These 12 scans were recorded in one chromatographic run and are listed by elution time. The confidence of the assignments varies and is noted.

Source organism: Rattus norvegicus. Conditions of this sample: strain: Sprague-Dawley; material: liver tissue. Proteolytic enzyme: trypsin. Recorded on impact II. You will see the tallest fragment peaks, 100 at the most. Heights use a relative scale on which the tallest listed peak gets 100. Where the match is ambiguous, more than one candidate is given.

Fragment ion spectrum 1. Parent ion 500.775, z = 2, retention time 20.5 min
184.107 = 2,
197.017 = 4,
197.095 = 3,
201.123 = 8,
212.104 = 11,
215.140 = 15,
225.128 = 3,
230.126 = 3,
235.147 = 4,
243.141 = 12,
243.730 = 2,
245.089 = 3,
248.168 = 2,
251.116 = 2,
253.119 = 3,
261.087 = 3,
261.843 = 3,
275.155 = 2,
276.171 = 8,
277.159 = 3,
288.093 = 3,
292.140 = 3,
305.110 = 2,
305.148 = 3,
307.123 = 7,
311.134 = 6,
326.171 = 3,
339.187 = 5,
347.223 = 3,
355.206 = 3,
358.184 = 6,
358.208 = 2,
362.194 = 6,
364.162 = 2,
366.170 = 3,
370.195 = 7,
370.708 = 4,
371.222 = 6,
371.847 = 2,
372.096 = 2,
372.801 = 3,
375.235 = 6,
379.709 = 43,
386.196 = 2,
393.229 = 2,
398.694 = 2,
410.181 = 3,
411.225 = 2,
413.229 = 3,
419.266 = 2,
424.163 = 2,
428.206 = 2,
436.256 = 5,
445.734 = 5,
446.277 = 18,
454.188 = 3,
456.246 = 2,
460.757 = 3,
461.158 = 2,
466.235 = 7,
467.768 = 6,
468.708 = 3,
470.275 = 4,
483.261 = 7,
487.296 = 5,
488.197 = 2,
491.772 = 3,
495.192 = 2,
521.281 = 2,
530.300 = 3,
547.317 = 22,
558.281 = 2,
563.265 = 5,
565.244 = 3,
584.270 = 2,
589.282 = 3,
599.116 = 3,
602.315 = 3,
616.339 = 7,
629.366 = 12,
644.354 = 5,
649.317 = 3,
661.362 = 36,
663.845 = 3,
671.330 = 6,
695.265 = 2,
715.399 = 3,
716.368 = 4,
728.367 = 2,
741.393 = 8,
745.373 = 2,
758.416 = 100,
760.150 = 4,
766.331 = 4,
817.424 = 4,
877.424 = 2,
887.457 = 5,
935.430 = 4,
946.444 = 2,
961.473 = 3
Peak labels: y2 +TR 276.171, y3 +V 375.235, y4 +A 446.277, y5 +T 547.317, y6 +N 661.362, y7 +P 758.416, y7 2+ 379.709, y8 +E 887.457, y3-NH3 358.208, y5-NH3 530.300, y7-NH3 741.393, y7-H2O 2+ 370.708, b2-H2O 225.128, a2 215.140, p-H2O 2+ 491.772, PN-CO internal 184.107, VT internal 201.123, PN internal 212.104
Top hit: IEPNTAVTR
Estimated confidence: 0.99
Matched intensity: 50%
Cleavages seen: 7 of 8
Source protein: 4-hydroxy-2-oxoglutarate aldolase, mitochondrial (Hoga1, A6JHA2)

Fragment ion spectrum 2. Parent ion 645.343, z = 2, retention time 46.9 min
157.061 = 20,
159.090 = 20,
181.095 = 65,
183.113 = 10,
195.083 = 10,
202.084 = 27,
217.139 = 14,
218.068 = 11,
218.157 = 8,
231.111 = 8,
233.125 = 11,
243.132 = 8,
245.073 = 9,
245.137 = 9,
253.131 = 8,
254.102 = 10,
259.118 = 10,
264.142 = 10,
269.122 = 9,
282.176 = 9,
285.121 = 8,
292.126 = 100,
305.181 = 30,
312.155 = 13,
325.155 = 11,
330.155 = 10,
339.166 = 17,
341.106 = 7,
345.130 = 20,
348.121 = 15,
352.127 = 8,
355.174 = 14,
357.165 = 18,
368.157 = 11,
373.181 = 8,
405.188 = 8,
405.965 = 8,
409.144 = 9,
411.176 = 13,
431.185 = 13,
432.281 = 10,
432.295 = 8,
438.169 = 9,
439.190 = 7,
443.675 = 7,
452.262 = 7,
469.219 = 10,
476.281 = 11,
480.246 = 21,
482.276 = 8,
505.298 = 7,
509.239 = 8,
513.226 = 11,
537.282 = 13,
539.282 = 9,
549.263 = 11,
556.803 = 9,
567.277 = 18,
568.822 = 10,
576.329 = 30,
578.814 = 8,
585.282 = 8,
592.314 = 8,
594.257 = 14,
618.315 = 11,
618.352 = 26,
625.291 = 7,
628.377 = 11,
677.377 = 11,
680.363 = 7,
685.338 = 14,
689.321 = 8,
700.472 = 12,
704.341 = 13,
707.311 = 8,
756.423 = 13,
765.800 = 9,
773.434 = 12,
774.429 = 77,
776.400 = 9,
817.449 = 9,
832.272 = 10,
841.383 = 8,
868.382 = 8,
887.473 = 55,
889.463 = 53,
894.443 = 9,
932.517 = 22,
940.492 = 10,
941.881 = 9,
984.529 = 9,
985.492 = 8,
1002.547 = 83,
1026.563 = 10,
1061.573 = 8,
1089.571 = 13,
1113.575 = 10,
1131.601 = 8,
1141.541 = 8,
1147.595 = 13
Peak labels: y4 432.281, y5 +W 618.352, y8 +NTV 932.517, y10 +SQ 1147.595, b8-NH3 841.383, imm(W) 159.090
Top hit: AASQNTVWSVVK
Estimated confidence: 0.50

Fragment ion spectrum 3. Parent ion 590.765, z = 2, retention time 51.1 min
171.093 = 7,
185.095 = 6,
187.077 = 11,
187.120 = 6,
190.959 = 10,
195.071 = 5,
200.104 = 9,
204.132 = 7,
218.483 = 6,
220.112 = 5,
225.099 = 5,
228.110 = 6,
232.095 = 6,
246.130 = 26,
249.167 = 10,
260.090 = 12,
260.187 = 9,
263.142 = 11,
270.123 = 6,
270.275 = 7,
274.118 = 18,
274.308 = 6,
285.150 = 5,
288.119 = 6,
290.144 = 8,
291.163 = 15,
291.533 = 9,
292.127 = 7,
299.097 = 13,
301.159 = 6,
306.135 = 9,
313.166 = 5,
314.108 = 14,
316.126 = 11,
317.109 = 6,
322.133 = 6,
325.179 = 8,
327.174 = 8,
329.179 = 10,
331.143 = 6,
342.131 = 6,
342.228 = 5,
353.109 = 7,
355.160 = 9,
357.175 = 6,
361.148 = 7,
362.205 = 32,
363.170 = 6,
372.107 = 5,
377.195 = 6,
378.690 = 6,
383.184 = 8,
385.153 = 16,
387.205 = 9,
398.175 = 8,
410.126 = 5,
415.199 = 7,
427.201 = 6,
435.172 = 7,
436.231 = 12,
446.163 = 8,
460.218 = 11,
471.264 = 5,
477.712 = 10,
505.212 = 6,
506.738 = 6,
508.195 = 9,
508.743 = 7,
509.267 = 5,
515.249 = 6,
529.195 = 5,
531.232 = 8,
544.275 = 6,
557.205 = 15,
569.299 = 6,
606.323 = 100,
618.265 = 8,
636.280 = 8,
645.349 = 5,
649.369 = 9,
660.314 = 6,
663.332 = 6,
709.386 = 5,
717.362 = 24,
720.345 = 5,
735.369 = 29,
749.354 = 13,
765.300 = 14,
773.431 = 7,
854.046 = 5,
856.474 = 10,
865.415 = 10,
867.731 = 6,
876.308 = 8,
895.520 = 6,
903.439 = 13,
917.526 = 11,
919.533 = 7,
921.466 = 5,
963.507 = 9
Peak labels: y2 +GK 204.132, y3 +S 291.163, y4 +A 362.205, y5 +F 509.267, y6 +P 606.323, y7 +E 735.369, b3 +DGS 260.090, b4 +W 446.163, y5-H2O 2+ 246.130, y7-H2O 717.362, y8-H2O 903.439, b5-H2O 557.205, a3 232.095, PFASG internal 460.218
Top hit: DGSWEPFASGK
Estimated confidence: 0.99
Matched intensity: 32%
Cleavages seen: 7 of 10
Source protein: Transthyretin (Ttr, P02767)

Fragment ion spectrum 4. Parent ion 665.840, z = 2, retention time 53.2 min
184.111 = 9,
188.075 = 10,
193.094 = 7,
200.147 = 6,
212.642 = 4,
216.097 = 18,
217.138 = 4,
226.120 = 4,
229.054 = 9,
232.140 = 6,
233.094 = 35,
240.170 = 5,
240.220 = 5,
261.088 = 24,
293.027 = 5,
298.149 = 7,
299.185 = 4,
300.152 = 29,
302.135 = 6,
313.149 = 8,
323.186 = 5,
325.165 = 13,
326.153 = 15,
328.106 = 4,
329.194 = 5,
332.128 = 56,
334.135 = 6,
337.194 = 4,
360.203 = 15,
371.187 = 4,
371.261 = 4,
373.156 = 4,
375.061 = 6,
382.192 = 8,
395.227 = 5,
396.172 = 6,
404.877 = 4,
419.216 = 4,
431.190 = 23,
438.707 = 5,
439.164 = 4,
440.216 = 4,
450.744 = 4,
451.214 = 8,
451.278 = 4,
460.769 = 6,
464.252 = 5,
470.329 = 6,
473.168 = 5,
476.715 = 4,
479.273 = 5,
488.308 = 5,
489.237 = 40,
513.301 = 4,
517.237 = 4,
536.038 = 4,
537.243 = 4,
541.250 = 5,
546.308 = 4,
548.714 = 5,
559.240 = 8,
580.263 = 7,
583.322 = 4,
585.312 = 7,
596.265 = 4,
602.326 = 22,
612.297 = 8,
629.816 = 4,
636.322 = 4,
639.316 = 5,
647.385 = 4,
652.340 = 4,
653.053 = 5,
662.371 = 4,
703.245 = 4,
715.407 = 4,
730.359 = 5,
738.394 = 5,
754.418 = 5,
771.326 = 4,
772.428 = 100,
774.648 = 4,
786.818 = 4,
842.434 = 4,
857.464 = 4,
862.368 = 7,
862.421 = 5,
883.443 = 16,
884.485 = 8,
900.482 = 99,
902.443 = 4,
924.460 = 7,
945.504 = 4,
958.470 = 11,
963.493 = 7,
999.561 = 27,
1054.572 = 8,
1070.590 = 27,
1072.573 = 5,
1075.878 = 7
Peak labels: y2 +GR 232.140, y3 +Q 360.203, y4 +E 489.237, y5 +L 602.326, y6 +L 715.407, y7 +G 772.428, y8 +Q 900.482, y8 2+ 450.744, y9 +V 999.561, y10 +A 1070.590, b2 +ME 261.088, b3 +A 332.128, b4 +V 431.190, b8 842.434, y7-H2O 754.418, b5-H2O 541.250, a2 233.094, EAV internal 300.152
Top hit: MEAVQGLLEQGR
Estimated confidence: 0.99
Matched intensity: 52%
Cleavages seen: 9 of 11
Source protein: Fatty acid synthase (Fasn, P12785)

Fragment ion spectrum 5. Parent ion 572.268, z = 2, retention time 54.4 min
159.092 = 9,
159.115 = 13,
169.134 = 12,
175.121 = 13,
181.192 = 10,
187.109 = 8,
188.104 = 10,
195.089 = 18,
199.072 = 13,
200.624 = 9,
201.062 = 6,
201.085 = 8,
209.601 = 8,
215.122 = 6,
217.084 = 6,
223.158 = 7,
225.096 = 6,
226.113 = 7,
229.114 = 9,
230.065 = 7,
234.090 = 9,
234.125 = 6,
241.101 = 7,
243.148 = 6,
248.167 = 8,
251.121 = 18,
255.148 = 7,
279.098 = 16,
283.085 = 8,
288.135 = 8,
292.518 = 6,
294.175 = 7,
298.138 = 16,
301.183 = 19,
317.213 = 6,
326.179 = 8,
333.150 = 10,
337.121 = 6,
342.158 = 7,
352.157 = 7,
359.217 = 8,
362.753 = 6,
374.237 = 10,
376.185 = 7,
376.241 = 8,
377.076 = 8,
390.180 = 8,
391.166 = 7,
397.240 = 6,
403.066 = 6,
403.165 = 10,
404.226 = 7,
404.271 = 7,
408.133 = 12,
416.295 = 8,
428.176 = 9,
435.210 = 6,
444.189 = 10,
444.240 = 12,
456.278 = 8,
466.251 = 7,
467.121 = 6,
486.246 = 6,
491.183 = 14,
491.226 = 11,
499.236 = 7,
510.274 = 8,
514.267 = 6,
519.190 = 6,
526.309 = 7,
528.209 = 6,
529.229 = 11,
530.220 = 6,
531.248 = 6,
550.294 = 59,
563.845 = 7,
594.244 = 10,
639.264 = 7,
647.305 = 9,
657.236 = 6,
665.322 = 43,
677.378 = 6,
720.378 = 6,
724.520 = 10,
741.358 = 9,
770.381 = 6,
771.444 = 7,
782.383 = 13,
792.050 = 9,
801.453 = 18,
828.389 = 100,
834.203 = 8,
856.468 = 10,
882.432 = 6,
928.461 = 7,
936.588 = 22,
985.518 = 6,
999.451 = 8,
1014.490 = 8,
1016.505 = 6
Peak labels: y1 +R 175.121, y4 +EFV 550.294, y5 +D 665.322, y6 +Y 828.389, y8 +SV 1014.490, b2 +ES 217.084, b5 +VYD 594.244, y3-NH3 404.226, y5-H2O 647.305, y8-NH3 2+ 499.236, b2-H2O 199.072, b3-H2O 298.138, EFV internal 376.185
Top hit: ESVYDEFVR
Estimated confidence: 0.99
Matched intensity: 28%
Cleavages seen: 6 of 8
Source protein: Aldehyde dehydrogenase 1A1 (Aldh1a1, P51647)

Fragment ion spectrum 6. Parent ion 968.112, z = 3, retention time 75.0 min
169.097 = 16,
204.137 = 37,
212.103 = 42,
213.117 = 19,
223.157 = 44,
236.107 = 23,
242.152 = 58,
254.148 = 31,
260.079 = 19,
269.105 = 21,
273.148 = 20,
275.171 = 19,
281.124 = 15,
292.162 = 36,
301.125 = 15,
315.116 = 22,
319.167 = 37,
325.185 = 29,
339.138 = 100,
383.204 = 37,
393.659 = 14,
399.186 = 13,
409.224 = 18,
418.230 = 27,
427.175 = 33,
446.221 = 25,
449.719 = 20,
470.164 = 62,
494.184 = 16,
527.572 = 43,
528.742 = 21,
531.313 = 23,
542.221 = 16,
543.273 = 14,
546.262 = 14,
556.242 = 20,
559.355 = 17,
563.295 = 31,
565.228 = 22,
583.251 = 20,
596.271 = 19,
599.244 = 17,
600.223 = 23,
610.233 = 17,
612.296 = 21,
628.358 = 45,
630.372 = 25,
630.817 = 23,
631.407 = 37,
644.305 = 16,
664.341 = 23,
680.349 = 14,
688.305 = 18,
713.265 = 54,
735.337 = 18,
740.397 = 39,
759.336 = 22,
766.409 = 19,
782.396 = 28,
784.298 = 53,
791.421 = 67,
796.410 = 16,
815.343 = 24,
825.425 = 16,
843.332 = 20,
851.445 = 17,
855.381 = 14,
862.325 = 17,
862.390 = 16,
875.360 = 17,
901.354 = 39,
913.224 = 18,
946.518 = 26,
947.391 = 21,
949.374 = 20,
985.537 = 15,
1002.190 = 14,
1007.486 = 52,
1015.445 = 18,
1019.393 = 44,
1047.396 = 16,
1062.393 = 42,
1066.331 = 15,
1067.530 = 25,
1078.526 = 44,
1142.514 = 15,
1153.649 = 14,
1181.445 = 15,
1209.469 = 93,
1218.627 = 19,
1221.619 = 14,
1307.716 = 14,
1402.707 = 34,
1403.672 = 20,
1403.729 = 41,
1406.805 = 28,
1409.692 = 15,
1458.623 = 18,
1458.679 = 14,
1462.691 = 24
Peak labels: y2 +GK 204.137, y3 +D 319.167, y4 +V 418.230, y5 +L 531.313, y6 +P 628.358, y7 +Y 791.421, y9 +SE 1007.486, y10 +A 1078.526, y13 +PNL 1402.707, b3 +[Carbamyl]-GTH 339.138, b6 +MEN 713.265, b7 +A 784.298, b9 +YD 1062.393, b10 +F 1209.469, PNL internal 325.185, PNLASE internal 612.296
Top hit: [Carbamyl]-GTHMENAYDFYKPNLASEYPLVDGK
Estimated confidence: 0.65

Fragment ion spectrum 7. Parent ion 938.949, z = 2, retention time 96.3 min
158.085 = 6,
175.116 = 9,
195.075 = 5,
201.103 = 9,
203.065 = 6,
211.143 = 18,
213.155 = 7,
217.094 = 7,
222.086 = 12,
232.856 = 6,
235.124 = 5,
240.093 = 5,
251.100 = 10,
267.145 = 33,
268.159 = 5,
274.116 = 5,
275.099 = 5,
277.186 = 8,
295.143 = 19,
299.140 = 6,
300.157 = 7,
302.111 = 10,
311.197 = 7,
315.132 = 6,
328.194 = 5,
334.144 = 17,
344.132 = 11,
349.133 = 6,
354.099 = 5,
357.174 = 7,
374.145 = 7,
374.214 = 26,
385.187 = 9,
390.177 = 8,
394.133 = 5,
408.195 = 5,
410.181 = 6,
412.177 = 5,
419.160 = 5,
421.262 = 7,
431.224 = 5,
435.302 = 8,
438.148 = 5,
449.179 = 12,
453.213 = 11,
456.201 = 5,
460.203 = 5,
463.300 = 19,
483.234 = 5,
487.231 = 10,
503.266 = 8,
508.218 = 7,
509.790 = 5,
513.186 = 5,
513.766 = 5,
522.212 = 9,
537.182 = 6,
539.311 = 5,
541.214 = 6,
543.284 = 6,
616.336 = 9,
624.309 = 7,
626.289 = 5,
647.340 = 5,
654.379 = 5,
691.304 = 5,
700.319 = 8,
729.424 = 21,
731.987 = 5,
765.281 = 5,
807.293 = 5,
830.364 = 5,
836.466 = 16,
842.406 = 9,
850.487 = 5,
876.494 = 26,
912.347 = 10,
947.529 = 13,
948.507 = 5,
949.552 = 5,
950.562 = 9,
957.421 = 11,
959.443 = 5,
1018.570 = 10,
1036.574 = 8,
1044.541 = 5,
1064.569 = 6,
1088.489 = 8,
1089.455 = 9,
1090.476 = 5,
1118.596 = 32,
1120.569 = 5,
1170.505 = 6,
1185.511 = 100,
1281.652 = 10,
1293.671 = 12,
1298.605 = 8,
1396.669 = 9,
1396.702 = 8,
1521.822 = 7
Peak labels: y1 +R 175.116, y3 +AQ 374.214, y5 +LE 616.336, y6 +L 729.424, y7 +F 876.494, y8 +A 947.529, y10 +GN 1118.596, y11 +Y 1281.652, y12 +D 1396.669, b2 +FF 295.143, y9-NH3 1044.541, a2 267.145, GNAF internal 390.177, FWD internal 449.179
Top hit: FFWDYGNAFLLEAQR
Estimated confidence: 0.99
Matched intensity: 24%
Cleavages seen: 10 of 14
Source protein: Urocanate hydratase (Uroc1, D3ZIC2)

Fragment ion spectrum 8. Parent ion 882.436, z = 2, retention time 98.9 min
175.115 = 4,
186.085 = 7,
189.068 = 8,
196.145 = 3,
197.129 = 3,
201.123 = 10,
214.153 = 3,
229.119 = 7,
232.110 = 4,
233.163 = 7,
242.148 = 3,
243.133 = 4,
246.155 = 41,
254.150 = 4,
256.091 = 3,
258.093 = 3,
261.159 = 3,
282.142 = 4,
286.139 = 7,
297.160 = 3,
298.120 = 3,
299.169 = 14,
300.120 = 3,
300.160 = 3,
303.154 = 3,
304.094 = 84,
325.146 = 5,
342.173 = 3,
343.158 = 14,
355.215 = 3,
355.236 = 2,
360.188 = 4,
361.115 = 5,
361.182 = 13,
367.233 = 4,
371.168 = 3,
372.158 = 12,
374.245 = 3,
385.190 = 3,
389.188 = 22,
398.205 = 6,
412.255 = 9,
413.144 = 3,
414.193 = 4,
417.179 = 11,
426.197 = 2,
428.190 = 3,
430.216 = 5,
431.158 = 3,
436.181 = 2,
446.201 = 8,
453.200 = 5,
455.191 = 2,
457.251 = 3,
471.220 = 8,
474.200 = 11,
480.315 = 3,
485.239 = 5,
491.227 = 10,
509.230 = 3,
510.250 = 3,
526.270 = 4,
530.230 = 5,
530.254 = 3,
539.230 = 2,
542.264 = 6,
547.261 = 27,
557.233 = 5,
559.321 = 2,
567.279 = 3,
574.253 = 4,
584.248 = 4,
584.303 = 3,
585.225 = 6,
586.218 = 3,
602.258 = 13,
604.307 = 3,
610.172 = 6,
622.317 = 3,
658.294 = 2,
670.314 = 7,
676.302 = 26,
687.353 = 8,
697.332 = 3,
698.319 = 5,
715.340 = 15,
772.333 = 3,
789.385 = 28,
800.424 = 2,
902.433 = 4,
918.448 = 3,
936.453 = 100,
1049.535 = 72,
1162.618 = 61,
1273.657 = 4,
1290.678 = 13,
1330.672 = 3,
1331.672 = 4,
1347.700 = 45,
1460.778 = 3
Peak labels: y2 +AR 246.155, y3 +D 361.182, y4 +W 547.261, y5 +E 676.302, y6 +L 789.385, y7 +F 936.453, y8 +I 1049.535, y9 +L 1162.618, y10 +Q 1290.678, y11 +G 1347.700, y12 +L 1460.778, b2 +MG 189.068, b3 +D 304.094, b4 +L 417.179, b5 +G 474.200, b6 +Q 602.258, b7 +L 715.340, y4-NH3 530.230, y5-H2O 658.294, y7-H2O 918.448, y10-NH3 1273.657, y11-NH3 1330.672, b6-H2O 584.248, b6-NH3 585.225, b7-H2O 697.332, b7-NH3 698.319, GQ internal 186.085, DL-CO internal 201.123, QL-CO internal 214.153, DL internal 229.119, IF-CO internal 233.163, QL internal 242.148, LE internal 243.133, IF internal 261.159, GDL internal 286.139, LGQ internal 299.169, GDLG internal 343.158, LIF internal 374.245, LGQL internal 412.255, y11-NH3 M+1 1331.672
Top hit: MGDLGQLIFLEWDAR
Estimated confidence: 0.99
Matched intensity: 73%
Cleavages seen: 12 of 14
Source protein: NADH dehydrogenase [ubiquinone] 1 alpha subcomplex subunit 9, mitochondrial (Ndufa9, Q5BK63)

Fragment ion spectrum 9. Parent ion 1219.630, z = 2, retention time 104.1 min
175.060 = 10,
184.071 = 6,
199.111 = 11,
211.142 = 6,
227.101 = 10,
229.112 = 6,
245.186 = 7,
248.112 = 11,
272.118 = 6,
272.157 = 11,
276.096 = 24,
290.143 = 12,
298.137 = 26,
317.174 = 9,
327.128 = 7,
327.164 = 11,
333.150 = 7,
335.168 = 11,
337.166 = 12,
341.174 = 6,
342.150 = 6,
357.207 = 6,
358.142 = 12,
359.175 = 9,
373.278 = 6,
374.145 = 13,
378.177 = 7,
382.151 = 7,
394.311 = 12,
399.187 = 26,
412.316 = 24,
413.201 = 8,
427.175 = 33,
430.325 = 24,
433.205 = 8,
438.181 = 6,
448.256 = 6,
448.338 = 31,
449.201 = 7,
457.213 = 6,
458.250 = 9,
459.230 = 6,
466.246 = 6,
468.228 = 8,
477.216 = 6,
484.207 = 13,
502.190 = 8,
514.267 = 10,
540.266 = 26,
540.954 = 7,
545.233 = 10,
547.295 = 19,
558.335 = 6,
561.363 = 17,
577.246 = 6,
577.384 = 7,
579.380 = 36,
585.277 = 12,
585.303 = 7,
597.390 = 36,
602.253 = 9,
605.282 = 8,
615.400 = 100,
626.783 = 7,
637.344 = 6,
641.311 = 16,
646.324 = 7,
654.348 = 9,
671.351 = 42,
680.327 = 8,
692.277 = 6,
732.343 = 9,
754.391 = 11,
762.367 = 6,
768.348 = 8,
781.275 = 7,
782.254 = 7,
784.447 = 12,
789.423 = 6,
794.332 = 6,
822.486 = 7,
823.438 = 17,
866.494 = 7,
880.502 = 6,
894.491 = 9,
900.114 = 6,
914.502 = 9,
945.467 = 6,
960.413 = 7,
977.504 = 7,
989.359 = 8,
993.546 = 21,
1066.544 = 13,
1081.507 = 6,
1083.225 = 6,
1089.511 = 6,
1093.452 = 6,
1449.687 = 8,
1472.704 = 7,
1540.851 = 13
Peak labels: y2 +LL 245.186, y6 671.351, y7 +L 784.447, b4 337.166, b6 +PI 547.295, b8 +LY 823.438, b9 +A 894.491, b10 +V 993.546, b15 2+ 754.391, b3-H2O 248.112
Top hit: GHAAPILYAVWAEAGFLPEAELL
Estimated confidence: 0.85
Matched intensity: 14%
Cleavages seen: 9 of 22
Source protein: Transketolase (Tkt, P50137)

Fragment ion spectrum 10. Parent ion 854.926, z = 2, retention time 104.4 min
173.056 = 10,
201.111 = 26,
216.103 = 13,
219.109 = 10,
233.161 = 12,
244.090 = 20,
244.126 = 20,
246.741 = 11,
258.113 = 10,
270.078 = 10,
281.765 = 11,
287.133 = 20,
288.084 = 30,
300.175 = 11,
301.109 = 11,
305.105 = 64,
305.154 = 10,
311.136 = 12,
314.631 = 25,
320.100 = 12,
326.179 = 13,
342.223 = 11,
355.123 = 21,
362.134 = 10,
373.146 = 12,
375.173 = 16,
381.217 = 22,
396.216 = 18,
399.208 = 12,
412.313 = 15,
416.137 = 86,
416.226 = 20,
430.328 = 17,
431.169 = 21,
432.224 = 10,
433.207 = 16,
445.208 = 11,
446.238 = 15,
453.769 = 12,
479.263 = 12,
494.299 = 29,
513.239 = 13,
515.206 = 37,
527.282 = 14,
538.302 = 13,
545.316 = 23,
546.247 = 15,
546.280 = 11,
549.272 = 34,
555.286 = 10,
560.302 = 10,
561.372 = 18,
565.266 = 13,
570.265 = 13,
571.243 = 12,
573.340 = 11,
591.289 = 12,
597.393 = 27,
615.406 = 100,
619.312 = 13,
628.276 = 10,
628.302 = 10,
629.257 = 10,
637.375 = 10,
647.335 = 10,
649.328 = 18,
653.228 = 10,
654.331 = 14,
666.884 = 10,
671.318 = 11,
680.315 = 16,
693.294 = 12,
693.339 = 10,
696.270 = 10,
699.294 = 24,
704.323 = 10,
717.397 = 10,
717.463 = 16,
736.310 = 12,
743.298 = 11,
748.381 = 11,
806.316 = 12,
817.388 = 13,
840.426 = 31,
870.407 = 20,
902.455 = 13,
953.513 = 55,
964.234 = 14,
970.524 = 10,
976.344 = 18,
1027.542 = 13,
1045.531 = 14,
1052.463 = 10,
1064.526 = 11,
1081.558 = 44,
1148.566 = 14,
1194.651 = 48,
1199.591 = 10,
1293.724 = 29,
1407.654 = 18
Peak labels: y3 +FSK 381.217, y4 +I 494.299, y7 +MNT 840.426, y8 +L 953.513, y9 +Q 1081.558, y10 +I 1194.651, y11 +V 1293.724, b1 +[Carbamyl]-E 173.056, b2 +D 288.084, b3 +Q 416.137, b4 +V 515.206, b5 +I 628.302, y9-NH3 1064.526
Top hit: [Carbamyl]-EDQVIQLMNTIFSK
Estimated confidence: 0.90
Matched intensity: 25%
Cleavages seen: 9 of 13
Source protein: Dolichyl-diphosphooligosaccharide--protein glycosyltransferase subunit 2 (Rpn2, P25235)

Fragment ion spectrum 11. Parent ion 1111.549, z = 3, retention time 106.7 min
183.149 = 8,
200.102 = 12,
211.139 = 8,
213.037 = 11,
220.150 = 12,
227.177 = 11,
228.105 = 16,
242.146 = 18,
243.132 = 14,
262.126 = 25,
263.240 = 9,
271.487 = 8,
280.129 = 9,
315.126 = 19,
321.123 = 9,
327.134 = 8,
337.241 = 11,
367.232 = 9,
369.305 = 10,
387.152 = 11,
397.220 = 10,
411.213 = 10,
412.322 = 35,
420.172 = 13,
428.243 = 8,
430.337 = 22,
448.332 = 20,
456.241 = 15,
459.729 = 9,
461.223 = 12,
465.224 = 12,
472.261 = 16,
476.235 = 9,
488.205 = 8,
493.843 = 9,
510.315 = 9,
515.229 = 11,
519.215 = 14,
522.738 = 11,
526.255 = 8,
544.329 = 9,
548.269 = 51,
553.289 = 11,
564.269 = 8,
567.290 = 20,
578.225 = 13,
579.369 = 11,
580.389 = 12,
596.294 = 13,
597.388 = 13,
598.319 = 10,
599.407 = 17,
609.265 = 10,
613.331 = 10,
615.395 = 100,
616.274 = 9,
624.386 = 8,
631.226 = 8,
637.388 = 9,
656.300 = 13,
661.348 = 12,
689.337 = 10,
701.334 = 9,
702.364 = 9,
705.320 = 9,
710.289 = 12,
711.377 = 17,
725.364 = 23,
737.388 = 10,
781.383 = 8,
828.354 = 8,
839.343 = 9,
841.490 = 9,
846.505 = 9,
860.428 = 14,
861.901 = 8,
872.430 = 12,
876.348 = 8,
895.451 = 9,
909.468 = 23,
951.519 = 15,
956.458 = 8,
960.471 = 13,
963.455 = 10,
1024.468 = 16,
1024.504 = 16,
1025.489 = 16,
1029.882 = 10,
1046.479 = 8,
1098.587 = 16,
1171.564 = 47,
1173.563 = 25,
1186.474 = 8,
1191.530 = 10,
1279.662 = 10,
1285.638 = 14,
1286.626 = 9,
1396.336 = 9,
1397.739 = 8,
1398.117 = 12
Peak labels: y6 548.269, y7 +I 661.348, y9 +TF 909.468, y10 +D 1024.504, y11 +F 1171.564, y13 +II 1397.739, b2 +LL 227.177, b8 951.519, b9 +F 1098.587
Top hit: LLPLWEAQFGDFFN[Deamidated]GAQIIFDTFISGGEAK
Estimated confidence: 0.80

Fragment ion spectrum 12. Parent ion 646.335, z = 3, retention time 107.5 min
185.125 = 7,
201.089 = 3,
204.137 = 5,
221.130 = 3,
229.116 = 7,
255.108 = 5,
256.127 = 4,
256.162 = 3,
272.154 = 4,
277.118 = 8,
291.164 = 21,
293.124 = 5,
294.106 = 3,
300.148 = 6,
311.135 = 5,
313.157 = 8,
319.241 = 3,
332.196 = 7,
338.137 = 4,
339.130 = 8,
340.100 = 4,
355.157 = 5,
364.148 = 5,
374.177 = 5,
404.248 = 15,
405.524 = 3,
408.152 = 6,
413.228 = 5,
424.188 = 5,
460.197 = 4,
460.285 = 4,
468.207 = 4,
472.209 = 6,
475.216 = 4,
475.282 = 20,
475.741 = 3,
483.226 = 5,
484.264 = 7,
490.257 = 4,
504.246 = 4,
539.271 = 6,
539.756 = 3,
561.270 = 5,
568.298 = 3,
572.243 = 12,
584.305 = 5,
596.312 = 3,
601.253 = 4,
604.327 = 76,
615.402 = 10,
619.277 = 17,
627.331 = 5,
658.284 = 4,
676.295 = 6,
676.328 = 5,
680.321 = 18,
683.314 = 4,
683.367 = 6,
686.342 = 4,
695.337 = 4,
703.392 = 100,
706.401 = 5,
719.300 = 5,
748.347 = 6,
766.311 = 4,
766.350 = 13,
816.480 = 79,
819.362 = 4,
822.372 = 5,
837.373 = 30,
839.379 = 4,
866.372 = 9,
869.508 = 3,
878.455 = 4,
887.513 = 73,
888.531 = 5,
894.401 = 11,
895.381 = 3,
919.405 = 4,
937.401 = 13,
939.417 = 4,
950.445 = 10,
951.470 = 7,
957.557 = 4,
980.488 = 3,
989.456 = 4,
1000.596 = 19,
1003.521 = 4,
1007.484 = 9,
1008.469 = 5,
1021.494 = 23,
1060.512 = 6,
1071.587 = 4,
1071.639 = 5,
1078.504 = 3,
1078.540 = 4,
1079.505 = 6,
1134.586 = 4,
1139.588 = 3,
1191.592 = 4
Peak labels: y2 +GK 204.137, y3 +S 291.164, y4 +L 404.248, y5 +A 475.282, y6 +E 604.327, y7 +V 703.392, y8 +I 816.480, y9 +A 887.513, y10 +L 1000.596, y11 +A 1071.639, b3 +[Carbamyl]-GPG 255.108, b7 719.300, b8 +F 866.372, b9 +A 937.401, y9-H2O 869.508, b6-H2O 572.243, b9-H2O 919.405, VE internal 229.116, PGT internal 256.127, ALA internal 256.162, FE internal 277.118, FAL internal 332.196, SFE internal 364.148
Top hit: [Carbamyl]-GPGTSFEFALAIVEALSGK
Estimated confidence: 0.85
Matched intensity: 53%
Cleavages seen: 12 of 18
Source protein: Parkinson disease protein 7 homolog (Park7, O88767)